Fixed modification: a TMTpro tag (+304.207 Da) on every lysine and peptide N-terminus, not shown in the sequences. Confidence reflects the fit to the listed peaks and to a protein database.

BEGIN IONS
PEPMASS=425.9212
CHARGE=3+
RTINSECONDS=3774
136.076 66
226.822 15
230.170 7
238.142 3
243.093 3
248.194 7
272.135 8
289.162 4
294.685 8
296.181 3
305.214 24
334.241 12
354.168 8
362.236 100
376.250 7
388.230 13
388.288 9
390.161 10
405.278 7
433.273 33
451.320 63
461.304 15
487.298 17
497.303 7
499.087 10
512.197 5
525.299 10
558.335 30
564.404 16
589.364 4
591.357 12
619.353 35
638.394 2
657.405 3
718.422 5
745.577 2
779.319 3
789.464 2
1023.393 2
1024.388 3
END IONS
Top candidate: GAWVAVVNR
Confidence: high
Mods: only the fixed ones | Chemical formula: C52[13C]7H95N15[15N]2O14 | Calculated monoisotopic mass: 1274.7420 Da | Precursor error: -0.2 ppm | Backbone bonds with an ion: 7 of 8 | Observed mass: 1274.742 Da | Order not shown by the fragments: N8-R9
Assigned peaks: 289.162: y2; 388.230: y3; 487.298: y4; 558.335: y5; 657.405: y6; 362.236: b1; 433.273: b2; 619.353: b3; 718.422: b4; 789.464: b5; 272.135: y2-17; 334.241: a1; 405.278: a2; 591.357: a3; 305.214: intact tag

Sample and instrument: Digest: trypsin. Mass spectrometer used: Orbitrap Fusion Lumos.